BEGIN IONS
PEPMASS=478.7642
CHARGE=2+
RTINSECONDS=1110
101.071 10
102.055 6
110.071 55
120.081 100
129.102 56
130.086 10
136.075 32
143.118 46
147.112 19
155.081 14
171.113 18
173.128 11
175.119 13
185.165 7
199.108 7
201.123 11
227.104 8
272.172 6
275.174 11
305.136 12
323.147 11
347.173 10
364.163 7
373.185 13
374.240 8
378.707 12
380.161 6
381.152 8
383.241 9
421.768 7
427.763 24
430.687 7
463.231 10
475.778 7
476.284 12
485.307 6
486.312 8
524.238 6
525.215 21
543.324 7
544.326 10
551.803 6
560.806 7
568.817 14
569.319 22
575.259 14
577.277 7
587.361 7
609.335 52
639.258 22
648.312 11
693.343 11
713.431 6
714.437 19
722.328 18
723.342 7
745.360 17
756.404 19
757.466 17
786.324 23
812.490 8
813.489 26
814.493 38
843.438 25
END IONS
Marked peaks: y1 at 147.112; y3 at 383.241; y5 at 609.335; y6 at 756.404; y6++ at 378.707; y7 at 843.438; b2 at 201.123; y1-H2O at 129.102; y1-NH3 at 130.086; b6-H2O at 693.343; b6-H2O++ at 347.173; a2 at 173.128; PEH internal at 364.163; PEHV internal at 463.231; imm E at 102.055; imm H at 110.071; imm F at 120.081
Top candidate: LSFPEHVK
Posterior probability: 98%
Modifications: none
Calculated mass: 955.5127 Da
Precursor mass error: +1.2 ppm
Intensity explained: 40%
Bonds covered: 5 of 7
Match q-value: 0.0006
Source protein: Uncharacterized protein (Amuc_1415, B2UKW5)
Species: Akkermansia muciniphila
Residues whose order the peaks leave open: P4-E5, H6-V7

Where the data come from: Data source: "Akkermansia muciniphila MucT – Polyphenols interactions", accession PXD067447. Organism of origin: Akkermansia muciniphila ATCC BAA-835. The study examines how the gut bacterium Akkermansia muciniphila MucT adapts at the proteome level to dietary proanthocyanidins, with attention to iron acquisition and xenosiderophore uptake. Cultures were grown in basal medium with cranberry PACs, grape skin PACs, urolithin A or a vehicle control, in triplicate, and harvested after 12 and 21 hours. Recorded for this sample: strain: MucT (ATCC BAA-835); material: cells; medium: basal medium; treatment: vehicle control; time: 21 h. Digested with trypsin. Spectra from Orbitrap Exploris 480, fragmentation method HCD.